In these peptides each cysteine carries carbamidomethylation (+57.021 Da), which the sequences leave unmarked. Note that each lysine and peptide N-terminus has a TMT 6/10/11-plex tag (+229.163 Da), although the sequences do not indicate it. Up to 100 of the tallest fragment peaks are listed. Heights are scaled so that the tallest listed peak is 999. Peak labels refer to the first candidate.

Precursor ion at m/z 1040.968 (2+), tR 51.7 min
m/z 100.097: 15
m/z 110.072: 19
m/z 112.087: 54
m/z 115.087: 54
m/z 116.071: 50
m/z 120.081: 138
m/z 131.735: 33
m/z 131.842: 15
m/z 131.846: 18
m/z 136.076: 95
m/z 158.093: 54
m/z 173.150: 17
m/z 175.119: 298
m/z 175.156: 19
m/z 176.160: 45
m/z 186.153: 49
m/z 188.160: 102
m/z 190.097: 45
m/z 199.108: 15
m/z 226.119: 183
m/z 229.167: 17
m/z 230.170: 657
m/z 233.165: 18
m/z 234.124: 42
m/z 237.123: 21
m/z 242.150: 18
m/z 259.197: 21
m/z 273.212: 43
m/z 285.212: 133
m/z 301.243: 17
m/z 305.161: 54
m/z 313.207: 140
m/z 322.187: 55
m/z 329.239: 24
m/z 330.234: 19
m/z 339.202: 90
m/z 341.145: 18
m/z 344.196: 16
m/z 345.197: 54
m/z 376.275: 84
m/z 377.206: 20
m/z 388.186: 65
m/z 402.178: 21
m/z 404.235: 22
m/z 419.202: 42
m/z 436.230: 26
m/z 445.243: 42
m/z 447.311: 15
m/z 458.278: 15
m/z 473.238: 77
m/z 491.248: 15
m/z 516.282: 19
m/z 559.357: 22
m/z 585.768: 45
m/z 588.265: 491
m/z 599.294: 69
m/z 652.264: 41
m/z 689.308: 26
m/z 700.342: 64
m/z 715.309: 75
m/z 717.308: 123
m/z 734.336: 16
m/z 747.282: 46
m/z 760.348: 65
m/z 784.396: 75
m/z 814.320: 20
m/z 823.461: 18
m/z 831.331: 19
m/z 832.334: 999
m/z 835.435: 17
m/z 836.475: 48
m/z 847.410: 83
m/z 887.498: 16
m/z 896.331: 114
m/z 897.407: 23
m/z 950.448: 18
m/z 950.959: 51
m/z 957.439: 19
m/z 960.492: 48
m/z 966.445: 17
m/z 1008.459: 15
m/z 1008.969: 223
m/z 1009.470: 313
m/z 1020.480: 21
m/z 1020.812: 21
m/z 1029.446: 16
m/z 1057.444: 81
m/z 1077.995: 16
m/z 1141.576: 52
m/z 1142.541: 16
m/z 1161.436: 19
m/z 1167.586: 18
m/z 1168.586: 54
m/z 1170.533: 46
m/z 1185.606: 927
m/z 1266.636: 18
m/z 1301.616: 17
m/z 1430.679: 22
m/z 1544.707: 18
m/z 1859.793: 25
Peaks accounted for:
- 112.087: R-NH3 immonium
- 120.081: F immonium
- 136.076: Y immonium
- 158.093: y1-NH3
- 175.119: y1
- 230.170: cleaved tag
- 305.161: y2-NH3
- 322.187: y2
- 339.202: int(PQL)
- 341.145: int(DPQ)
- 377.206: b1
- 419.202: y3-NH3
- 436.230: y3
- 473.238: b2-CH4SO
- 588.265: b3-CH4SO
- 599.294: y4
- 652.264: b3
- 700.342: y5
- 717.308: b4-CH4SO
- 832.334: b5-CH4SO
- 847.410: y6
- 896.331: b5
- 960.492: y7
- 1008.969: parent-CH4SO^2
- 1009.470: parent-CH4SO^2 iso1
- 1057.444: b7-CH4SO
- 1167.586: y9-H2O
- 1168.586: y9-NH3
- 1170.533: b8-CH4SO
- 1185.606: y9
- 1544.707: y12
Plausible peptides:
- M[Oxidation]CDEDPQLFTYNFR (99%)
Modified residues: oxidation on M1
Formula: C88[13C]4H134N21[15N]O29S2
Calculated monoisotopic mass: 2079.9233 Da
Backbone bonds with an ion: 11 of 13
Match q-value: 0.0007
Protein: Dimethyladenosine transferase 1, mitochondrial (Tfb1m, Q8JZM0)
Measured neutral mass: 2079.921 Da
Order taken from the database: E4-D5, P6-Q7

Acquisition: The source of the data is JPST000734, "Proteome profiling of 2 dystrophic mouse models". Species of origin: Mus musculus. Sample conditions: strain: C57BL/6 background; material: tibialis anterior muscle; health: mixed: healthy and Duchenne muscular dystrophy models; time: 16 weeks of age; multiplexed genotypes: wild type, mdx, mdx52 (3 mice each); fraction: IEF fraction 16. Proteins were digested with trypsin. Instrument used: Q Exactive. Fragmentation used: HCD.